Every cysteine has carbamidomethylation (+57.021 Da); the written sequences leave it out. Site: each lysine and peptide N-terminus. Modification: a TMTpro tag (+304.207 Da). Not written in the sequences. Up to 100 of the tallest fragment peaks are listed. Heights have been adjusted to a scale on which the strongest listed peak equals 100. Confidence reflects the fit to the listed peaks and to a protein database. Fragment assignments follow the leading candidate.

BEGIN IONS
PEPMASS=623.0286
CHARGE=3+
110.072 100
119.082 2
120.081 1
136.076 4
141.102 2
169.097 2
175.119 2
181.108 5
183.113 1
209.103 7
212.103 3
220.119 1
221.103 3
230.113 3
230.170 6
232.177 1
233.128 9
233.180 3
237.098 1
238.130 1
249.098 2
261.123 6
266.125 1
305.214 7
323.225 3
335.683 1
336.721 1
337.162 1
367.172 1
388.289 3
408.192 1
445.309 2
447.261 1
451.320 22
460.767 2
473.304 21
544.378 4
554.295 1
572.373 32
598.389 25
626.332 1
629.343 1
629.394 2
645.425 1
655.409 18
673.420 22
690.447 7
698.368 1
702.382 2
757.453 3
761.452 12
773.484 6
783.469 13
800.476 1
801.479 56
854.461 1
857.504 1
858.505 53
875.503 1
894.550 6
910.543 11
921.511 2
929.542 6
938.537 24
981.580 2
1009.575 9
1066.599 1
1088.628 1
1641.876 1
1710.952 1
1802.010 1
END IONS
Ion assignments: 451.320 -> y1, 598.389 -> y2, 761.452 -> y3, 858.505 -> y4, 929.542 -> y5, 1066.599 -> y6, 473.304 -> b2, 572.373 -> b3, 673.420 -> b4, 801.479 -> b5, 938.537 -> b6, 1009.575 -> b7, 655.409 -> b4-H2O, 783.469 -> b5-H2O, 921.511 -> b6-NH3, 460.767 -> b6-H2O++, 445.309 -> a2, 544.378 -> a3, 645.425 -> a4, 773.484 -> a5, 910.543 -> a6, 981.580 -> a7, 141.102 -> int AP-CO, 169.097 -> int AP, 181.108 -> int HA-CO, 209.103 -> int HA, 212.103 -> int TQ-H2O, 230.113 -> int TQ, 233.128 -> int PY-CO, 238.130 -> int QH-CO, 261.123 -> int PY, 266.125 -> int QH, 337.162 -> int QHA, 367.172 -> int TQH, 408.192 -> int PYF, 110.072 -> H immonium, 120.081 -> F immonium, 136.076 -> Y immonium, 305.214 -> whole tag
Possible identities:
1. PAVTQHAPYFK | 99%
PTMs: only the fixed ones
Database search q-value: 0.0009
Taxon: Python bivittatus
Peptide ends: one end was not made by the enzyme

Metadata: Sample origin: Python bivittatus. Protein cleavage by trypsin. The data come from Q Exactive HF-X. Processing: isotope clusters collapsed and converted to charge 1; other peaks left as measured.